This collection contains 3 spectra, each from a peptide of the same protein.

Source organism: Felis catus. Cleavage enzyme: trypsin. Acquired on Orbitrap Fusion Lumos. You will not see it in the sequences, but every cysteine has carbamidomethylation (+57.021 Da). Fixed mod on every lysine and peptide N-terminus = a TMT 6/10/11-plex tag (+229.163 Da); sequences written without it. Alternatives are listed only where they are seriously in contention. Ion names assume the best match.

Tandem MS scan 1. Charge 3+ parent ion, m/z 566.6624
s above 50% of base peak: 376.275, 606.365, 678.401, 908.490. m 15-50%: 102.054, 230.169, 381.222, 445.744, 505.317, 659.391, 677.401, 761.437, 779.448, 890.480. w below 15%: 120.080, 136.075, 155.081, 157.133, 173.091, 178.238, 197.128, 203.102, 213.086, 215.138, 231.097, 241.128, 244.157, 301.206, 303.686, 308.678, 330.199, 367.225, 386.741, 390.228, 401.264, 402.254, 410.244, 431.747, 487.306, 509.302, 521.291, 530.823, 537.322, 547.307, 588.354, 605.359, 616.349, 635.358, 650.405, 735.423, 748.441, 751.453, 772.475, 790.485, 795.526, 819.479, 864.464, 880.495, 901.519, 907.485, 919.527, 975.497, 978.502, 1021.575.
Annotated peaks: 102.054 is E immonium, 136.075 is Y immonium, 155.081 is int(AT-H2O), 173.091 is int(AT), 197.128 is int(LT-H2O), 203.102 is int(TE-CO), 213.086 is int(TE-H2O), 215.138 is int(LT), 230.169 is cleaved tag, 231.097 is int(TE), 244.157 is y2-H2O 2+, 301.206 is b1, 303.686 is y3 2+, 330.199 is y4-H2O 2+, 376.275 is y1, 386.741 is y5-H2O 2+, 402.254 is b2, 487.306 is y2-H2O, 505.317 is y2, 537.322 is a3, 547.307 is b3-H2O, 588.354 is y3-H2O, 606.365 is y3, 650.405 is a4, 659.391 is y4-H2O, 677.401 is y4, 678.401 is b4, 751.453 is a5, 761.437 is b5-H2O, 772.475 is y5-H2O, 779.448 is b5, 790.485 is y5, 880.495 is a6, 890.480 is b6-H2O, 901.519 is y6-H2O, 908.490 is b6, 919.527 is y6, 1021.575 is b7
Ranking:
  ATYLTELATEK: high, 99%

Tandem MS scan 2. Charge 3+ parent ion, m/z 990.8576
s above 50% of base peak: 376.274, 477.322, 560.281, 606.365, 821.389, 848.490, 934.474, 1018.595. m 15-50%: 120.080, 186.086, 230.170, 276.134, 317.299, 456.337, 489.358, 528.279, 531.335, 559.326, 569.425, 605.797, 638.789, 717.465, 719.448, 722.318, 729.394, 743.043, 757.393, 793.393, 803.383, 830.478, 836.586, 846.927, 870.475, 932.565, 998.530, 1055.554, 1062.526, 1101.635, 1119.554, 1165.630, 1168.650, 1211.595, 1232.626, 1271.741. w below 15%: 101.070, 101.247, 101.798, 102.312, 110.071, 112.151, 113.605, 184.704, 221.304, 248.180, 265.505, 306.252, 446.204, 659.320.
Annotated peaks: 101.070 is Q immonium, 120.080 is F immonium, 186.086 is int(QG), 230.170 is cleaved tag, 276.134 is int(FQ), 376.274 is y1, 446.204 is int(QGLM(ox)), 477.322 is y2, 606.365 is y3, 719.448 is y4, 722.318 is b4, 757.393 is b5-CH4SO, 793.393 is a5, 803.383 is b5-H2O, 821.389 is b5, 830.478 is y5-H2O, 848.490 is y5, 870.475 is b6-CH4SO, 934.474 is b6, 998.530 is b7-CH4SO, 1018.595 is y7, 1055.554 is b8-CH4SO, 1062.526 is b7, 1101.635 is y8-CH4SO, 1119.554 is b8, 1165.630 is y8, 1232.626 is b9, 1271.741 is y10-CH4SO
Ranking:
  M(ox)EESVIQGLFQQGLM(ox)GIEIETK: high, 99%

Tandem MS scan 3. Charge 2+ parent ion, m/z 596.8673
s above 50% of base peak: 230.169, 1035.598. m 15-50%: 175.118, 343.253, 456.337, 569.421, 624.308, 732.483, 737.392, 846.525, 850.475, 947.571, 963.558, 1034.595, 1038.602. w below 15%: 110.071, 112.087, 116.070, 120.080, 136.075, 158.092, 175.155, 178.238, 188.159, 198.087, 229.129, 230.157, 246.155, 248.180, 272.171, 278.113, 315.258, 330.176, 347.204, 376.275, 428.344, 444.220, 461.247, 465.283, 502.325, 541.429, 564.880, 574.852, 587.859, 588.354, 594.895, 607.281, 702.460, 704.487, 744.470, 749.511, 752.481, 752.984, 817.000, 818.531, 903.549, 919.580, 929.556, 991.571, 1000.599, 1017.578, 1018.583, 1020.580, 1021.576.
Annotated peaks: 112.087 is R-NH3 immonium, 136.075 is Y immonium, 158.092 is y1-NH3, 175.118 is y1, 229.129 is y2-NH3, 230.169 is cleaved tag, 246.155 is y2, 278.113 is int(YN), 315.258 is a1, 330.176 is y3-NH3, 343.253 is b1, 347.204 is y3, 428.344 is a2, 444.220 is y4-NH3, 456.337 is b2, 461.247 is y4, 541.429 is a3, 569.421 is b3, 587.859 is p-H2O 2+, 588.354 is p-NH3 2+, 607.281 is y5-NH3, 624.308 is y5, 704.487 is a4, 732.483 is b4, 737.392 is y6, 818.531 is a5, 846.525 is b5, 850.475 is y7, 919.580 is a6, 929.556 is b6-H2O, 947.571 is b6, 1000.599 is b7-H2O
Ranking:
  LLIYNTAR: high, 99%

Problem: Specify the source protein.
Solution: Short/branched chain specific acyl-CoA dehydrogenase, mitochondrial (ACADSB, A0ABI7X857).

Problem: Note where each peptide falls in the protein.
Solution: MEESVIQGLFQQGLMGIEIETK (125-146), ATYLTELATEK (196-206), LLIYNTAR (384-391).

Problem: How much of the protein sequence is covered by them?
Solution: The protein has 468 residues and they cover 41 of them (9%).